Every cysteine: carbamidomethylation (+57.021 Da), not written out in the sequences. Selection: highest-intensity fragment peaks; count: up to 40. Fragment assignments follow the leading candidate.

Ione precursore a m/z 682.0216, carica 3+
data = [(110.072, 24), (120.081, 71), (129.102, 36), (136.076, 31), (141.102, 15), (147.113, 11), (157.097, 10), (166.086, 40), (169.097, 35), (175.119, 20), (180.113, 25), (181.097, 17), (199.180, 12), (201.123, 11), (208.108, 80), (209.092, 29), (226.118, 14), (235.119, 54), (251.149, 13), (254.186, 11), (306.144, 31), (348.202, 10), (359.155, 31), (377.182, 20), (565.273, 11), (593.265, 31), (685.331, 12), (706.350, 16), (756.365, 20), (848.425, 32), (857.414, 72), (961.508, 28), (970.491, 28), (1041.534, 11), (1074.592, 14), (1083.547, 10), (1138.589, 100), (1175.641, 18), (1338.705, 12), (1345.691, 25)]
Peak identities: 120.081 [immonium F]; 166.086 [y1]; 848.425 [y7]; 593.265 [b5]; 136.076 [immonium Y]; 359.155 [b3]; 961.508 [y8]; 110.072 [immonium H]; 1175.641 [y10]; 706.350 [b6]; 226.118 [b2-H2O]; 1074.592 [y9]; 1338.705 [y11]; 565.273 [a5]; 348.202 [PHL internal]; 1083.547 [b9]
Plausible peptides: {"DKDPHLYTLIVRPDNTF": "98%"}
PTMs: none; Molecular formula: C93H142N24O28; Precursor error: +0.2 ppm; Explained intensity: 36%; Backbone bonds with an ion: 8 of 16; Cleavage: one end was not made by the enzyme

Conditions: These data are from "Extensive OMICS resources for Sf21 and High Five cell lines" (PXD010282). The study's record names Spodoptera frugiperda and Trichoplusia ni. Conditions of this sample: strain: Sf21; material: cells; extract: tryptic peptides, high pH reversed-phase prefractionated; method: MaxQuant Andromeda peak list, HCD FTMS. The digest was prepared with trypsin. Fragment m/z values are singly charged equivalents where a charge could be assigned, and as recorded otherwise.